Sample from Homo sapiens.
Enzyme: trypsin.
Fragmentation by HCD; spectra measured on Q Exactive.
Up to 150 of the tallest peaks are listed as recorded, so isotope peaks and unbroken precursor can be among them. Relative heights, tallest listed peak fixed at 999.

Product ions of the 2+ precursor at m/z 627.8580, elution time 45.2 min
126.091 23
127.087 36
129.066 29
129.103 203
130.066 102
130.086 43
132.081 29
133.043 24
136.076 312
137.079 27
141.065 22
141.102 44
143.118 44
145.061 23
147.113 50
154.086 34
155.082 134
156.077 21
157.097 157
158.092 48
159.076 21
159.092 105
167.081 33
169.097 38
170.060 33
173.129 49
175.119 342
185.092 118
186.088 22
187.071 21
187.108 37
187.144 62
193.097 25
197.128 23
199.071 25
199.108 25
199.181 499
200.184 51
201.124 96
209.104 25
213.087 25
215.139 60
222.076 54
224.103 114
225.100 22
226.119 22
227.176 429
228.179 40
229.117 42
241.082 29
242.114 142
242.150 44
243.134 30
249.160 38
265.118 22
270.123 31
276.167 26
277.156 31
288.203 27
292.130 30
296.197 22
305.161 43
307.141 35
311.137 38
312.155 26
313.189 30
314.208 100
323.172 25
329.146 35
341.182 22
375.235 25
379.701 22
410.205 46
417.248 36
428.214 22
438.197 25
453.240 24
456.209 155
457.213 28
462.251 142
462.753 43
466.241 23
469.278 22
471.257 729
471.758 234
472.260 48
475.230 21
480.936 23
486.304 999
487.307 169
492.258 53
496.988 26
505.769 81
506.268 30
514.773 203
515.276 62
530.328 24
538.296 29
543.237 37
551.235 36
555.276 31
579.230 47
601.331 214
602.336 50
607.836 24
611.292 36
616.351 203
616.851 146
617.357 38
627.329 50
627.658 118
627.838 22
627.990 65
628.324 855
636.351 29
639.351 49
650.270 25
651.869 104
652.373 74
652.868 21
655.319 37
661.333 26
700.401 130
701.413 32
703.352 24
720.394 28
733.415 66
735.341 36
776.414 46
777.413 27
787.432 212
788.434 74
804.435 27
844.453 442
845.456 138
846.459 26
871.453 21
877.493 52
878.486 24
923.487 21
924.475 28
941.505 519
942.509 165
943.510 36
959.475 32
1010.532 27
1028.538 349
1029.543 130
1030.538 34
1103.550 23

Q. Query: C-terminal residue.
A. R, that is, arginine.

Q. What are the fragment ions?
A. 127.087 is int(PG-CO) | 145.061 is int(GS) | 155.082 is int(PG) | 157.097 is int(SP-CO) | 158.092 is y1-NH3 | 167.081 is int(SP-H2O) | 169.097 is int(SV-H2O) | 173.129 is int(LS-CO) | 175.119 is y1 | 185.092 is int(SP) | 187.108 is int(SV) | 187.144 is int(LT-CO) | 197.128 is int(LT-H2O) | 199.181 is a2 | 200.184 is a2+i | 201.124 is int(LS) | 213.087 is int(DP) | 215.139 is int(LT) | 224.103 is int(SPG-H2O) | 227.176 is b2 | 228.179 is b2+i | 242.114 is int(SPG) | 276.167 is y2 | 296.197 is b3-H2O | 312.155 is int(VDP) | 314.208 is b3 | 329.146 is int(SPGS) | 341.182 is int(PGSV) | 456.209 is int(PGSVD) | 457.213 is int(PGSVD)+i | 462.251 is y9-H2O²⁺ | 462.753 is y9-H2O²⁺+i | 469.278 is y4-NH3 | 471.257 is y9²⁺ | 471.758 is y9²⁺+i | 472.260 is y9²⁺+2i | 486.304 is y4 | 487.307 is y4+i | 505.769 is y10-H2O²⁺ | 506.268 is y10-H2O²⁺+i | 514.773 is y10²⁺ | 515.276 is y10²⁺+i | 601.331 is y5 | 602.336 is y5+i | 700.401 is y6 | 787.432 is y7 | 788.434 is y7+i | 844.453 is y8 | 845.456 is y8+i | 846.459 is y8+2i | 924.475 is y9-NH3 | 941.505 is y9 | 942.509 is y9+i | 943.510 is y9+2i | 1010.532 is y10-H2O | 1028.538 is y10 | 1029.543 is y10+i | 1030.538 is y10+2i

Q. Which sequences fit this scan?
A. LLSPGSVDPLTR (very strong, 99%)

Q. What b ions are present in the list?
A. b2 and b3.

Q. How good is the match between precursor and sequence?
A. A theoretical m/z of 627.8563 puts the error at +2.8 ppm.

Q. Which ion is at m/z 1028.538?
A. That's y10 at m/z 1028.538, in other words the last 10 residues (SPGSVDPLTR), charge 1+.

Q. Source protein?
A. Serpin B6 (SERPINB6, P35237), residues 149 to 160.